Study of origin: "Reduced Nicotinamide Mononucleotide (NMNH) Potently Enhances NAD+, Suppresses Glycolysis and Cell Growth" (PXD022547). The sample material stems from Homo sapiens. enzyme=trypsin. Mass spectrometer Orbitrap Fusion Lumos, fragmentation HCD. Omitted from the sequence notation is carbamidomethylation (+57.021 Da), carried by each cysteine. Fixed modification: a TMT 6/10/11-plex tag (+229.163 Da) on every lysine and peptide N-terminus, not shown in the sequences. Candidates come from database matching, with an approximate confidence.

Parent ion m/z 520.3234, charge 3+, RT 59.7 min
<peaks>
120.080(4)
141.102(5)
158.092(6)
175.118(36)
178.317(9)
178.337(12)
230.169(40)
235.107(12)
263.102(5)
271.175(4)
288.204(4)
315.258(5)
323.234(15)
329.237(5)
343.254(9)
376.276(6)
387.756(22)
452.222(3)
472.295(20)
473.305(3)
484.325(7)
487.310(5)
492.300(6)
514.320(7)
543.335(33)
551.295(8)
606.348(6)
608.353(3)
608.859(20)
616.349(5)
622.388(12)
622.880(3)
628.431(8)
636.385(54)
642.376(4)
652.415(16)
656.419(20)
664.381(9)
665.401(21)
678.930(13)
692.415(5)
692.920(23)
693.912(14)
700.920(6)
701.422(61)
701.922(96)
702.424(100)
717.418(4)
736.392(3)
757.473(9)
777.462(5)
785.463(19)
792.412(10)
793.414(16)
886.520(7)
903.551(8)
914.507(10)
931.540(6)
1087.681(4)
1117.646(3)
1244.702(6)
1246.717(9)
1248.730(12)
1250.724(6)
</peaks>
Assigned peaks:
y1 +R	175.118
y2 +I	288.204
y3++ +K	323.234
y4++ +E	387.756
y5 +E	903.551
y7 +AL	1087.681
y8++ +E	608.859
b1 +L	343.254
b2 +E	472.295
b3 +A	543.335
b4 +L	656.419
b5 +E	785.463
b6 +E	914.507
b7++ +K	636.385
b8++ +I	692.920
y1-NH3	158.092
y2-NH3	271.175
y3-NH3	628.431
y4-NH3	757.473
y5-NH3	886.520
a1	315.258
prec-H2O+++	514.320
int(EEK)	616.349
intact tag	230.169
Rank 1: LEALEEKIR
Estimated probability: 99%
Competing matches: n/a
Elemental formula: C64[13C]8H125N15[15N]2O20; Error: -0.8 ppm; Explained intensity: 42%; From protein: Histidine--tRNA ligase, cytoplasmic (HARS1, P12081); Organism: Homo sapiens; Neutral mass: 1557.948 Da